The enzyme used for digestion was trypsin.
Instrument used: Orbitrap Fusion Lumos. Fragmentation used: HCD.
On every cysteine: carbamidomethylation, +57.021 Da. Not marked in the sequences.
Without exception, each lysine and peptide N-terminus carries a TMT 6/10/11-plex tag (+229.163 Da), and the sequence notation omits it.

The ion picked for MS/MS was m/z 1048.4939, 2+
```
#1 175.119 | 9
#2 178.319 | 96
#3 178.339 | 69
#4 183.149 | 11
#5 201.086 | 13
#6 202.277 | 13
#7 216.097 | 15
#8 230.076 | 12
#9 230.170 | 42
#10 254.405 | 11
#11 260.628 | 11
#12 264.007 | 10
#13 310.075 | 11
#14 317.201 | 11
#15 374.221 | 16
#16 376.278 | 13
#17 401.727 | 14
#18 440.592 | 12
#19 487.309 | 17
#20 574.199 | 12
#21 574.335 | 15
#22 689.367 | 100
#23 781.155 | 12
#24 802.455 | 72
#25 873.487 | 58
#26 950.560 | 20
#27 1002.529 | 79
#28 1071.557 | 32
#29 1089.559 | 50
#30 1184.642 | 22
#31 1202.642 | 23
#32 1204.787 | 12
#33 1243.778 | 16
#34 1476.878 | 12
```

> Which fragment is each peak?
mz,ion
317.201,b1 +S
374.221,b2 +G
487.309,b3 +L
574.335,b4 +S
689.367,b5 +D
802.455,b6 +L
873.487,b7 +A
1002.529,b8 +E
1089.559,b9 +S
1202.642,b10 +L
1071.557,b9-H2O
1184.642,b10-H2O
201.086,int. AE
216.097,int. TN
230.076,int. ND
230.170,whole tag

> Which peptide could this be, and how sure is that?
1. SGLSDLAESLTNDNETNS - secure, 99%

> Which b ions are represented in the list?
b1, b2, b3, b4, b5, b6, b7, b8, b9 and b10.

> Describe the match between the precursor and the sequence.
Error -1.1 ppm vs. calculated m/z 1048.4951.

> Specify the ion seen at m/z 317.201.
Identity of m/z 317.201: b1 - the first residue (S), charge 1+.